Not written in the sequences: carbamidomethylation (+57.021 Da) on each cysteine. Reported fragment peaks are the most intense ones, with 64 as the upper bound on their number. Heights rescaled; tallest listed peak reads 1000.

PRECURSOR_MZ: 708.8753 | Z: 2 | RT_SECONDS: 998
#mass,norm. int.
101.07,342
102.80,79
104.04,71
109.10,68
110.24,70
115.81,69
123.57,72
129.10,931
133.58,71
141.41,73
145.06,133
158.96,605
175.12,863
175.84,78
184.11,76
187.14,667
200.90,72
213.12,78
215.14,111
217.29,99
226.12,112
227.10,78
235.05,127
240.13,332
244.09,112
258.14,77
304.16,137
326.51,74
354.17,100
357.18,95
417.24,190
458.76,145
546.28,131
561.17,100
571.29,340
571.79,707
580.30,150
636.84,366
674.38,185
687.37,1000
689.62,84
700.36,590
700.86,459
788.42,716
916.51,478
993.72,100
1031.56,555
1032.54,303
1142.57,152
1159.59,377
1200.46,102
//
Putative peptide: (+43.01)-TIQDKNKEIER (99%)
Modified residues: carbamylation on the N-terminus | Chemical formula: C58H101N19O22 | Monoisotopic mass: 1415.7369 Da | Matched intensity: 55% | Bond coverage: 10 of 10 | Protein match: Desmoplakin (DSP, P15924) | Taxon: Homo sapiens | Precursor neutral mass: 1415.736 Da | Order not shown by the fragments: none
Annotation: y1+ (175.12) | y2+ (304.16) | y3+ (417.24) | y4+ (546.28) | y5+ (674.38) | y6+ (788.42) | y7+ (916.51) | y7++ (458.76) | y8+ (1031.56) | y9+ (1159.59) | y9++ (580.30) | y10++ (636.84) | b1+ (145.06) | b2+ (258.14) | y9-NH3+ (1142.57) | y9-H2O++ (571.29) | y9-NH3++ (571.79) | b2-H2O+ (240.13) | parent-NH3++ (700.36) | QD internal (244.09) | IQD internal (357.18) | imm(Q) (101.07)

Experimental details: Species of origin: Homo sapiens. Sample conditions: material: lung tissue; clinical group: lung squamous cell carcinoma tumor; method: label-free LC-MS/MS, Q Exactive, basic reversed-phase fractionation; fraction: bRPLC fraction 09. Enzyme: trypsin. The spectra were recorded with HCD fragmentation.